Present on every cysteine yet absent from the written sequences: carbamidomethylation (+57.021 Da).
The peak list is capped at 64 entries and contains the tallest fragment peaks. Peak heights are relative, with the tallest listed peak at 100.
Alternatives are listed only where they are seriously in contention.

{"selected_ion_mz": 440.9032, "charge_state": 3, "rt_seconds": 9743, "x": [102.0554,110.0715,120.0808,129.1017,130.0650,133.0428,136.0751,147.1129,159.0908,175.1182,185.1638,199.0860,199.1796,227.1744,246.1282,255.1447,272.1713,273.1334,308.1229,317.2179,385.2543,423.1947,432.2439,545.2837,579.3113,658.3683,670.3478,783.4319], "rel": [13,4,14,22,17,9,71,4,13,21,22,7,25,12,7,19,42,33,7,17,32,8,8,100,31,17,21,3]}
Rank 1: LLSGYEICIPR - 0.99
PTMs: only the fixed ones; Elemental formula: C59H97N15O17S; Precursor mass error: -2.3 ppm; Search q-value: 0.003; Protein match: Ribosome maturation factor RimM (rimM, Q88MV5); Protein positions: 83-93; Species: Pseudomonas putida; Precursor neutral mass: 1319.688 Da; Residues the ladder does not order: S3-E6
Peaks accounted for: E immonium (102.06), C(cam) immonium (133.04), Y immonium (136.08), y1 (175.12), a2 (199.18), b2 (227.17), y2-NH3 (255.14), y2 (272.17), SGY internal (308.12), y3 (385.25), y4 (545.28), y5 (658.37)

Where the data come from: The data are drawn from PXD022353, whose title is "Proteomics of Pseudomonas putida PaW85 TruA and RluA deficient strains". Source species: Pseudomonas putida KT2440. The sample: strain: PaW85 (KT2440 isogenic); material: whole cells; genotype: rluA deletion; medium: M9 glucose + casamino acids; time: mid-log phase. Digestion of the proteins employed trypsin. MS used: LTQ Orbitrap XL.